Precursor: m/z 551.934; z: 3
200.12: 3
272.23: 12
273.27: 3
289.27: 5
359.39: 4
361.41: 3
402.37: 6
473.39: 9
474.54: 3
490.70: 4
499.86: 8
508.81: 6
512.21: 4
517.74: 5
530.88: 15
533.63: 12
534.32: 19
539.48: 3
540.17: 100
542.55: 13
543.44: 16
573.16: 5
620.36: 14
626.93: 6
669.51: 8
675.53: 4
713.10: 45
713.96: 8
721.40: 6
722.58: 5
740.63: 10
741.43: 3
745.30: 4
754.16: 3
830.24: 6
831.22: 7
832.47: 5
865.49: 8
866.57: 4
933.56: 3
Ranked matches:
* SSGDRELSTTM(+15.99)ALNR (confidence 0.99)
Elemental formula: C64H112N22O27S
Explained intensity: 23%
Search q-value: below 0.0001
Neutral mass: 1652.780 Da
Ion assignments:
272.23: y2-NH3
289.27: y2
361.41: y6(2+)
402.37: y3
473.39: y4
474.54: y4 iso1
508.81: b10-H2O(2+)
620.36: y5
626.93: b12(2+)
721.40: y6
740.63: y13(2+) or b14(2+)
745.30: b7
832.47: b8
933.56: b9

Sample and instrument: Species in the dataset: Bathymodiolus thermophilus and Bathymodiolus azoricus. The protease used was trypsin. Fragment masses are of low resolution, good to about 0.5 m/z.